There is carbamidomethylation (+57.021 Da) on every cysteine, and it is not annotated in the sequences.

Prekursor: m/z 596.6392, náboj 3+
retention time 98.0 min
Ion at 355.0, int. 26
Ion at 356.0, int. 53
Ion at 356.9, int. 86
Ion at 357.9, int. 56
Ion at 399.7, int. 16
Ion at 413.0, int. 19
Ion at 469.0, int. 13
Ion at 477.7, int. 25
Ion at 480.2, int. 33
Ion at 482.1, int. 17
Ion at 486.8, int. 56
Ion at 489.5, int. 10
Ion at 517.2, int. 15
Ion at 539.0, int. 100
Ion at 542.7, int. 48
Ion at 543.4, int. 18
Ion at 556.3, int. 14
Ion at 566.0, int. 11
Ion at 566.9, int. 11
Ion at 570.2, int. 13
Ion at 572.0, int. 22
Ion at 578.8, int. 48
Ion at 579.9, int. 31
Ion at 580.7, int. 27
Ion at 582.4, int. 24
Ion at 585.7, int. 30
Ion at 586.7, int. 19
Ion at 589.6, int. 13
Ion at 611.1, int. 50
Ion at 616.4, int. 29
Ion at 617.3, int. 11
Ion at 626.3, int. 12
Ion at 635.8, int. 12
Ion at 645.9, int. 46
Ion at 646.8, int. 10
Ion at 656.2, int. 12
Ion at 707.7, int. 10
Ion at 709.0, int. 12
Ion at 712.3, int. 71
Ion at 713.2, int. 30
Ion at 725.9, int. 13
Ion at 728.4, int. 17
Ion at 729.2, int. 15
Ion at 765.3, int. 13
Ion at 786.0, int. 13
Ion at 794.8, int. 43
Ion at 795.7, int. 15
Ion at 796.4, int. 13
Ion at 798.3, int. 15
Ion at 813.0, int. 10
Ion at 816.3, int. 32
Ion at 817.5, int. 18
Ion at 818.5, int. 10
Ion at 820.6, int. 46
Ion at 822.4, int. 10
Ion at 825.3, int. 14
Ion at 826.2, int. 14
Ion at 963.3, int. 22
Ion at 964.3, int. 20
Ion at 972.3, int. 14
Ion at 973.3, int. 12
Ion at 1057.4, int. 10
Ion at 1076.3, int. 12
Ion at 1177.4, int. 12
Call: SGPINFTVFLTMFGEK (0.99)
Mods: none
Chemical formula: C84H126N18O23S
Calculated monoisotopic mass: 1786.8964 Da
Error: -0.3 ppm
Bond coverage: 10 of 15
Measured neutral mass: 1786.896 Da
Fragment annotation:
539.0 → b10^2
356.9 → y6^2
712.3 → y6
486.8 → y8^2
611.1 → y5
645.9 → b12-18^2
480.2 → y4
816.3 → b8
713.2 → y6+i
616.4 → b6
355.0 → b4
963.3 → b9
817.5 → b8+i
728.4 → b13^2
399.7 → b8-18^2
972.3 → y8
825.3 → y7
469.0 → b5
589.6 → b11^2
1076.3 → b10
1177.4 → b11
617.3 → b6+i
822.4 → y14^2

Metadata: The proteins had been digested by trypsin. Fragment ions were generated by CID. Expect fragment mass errors of up to 0.5 m/z.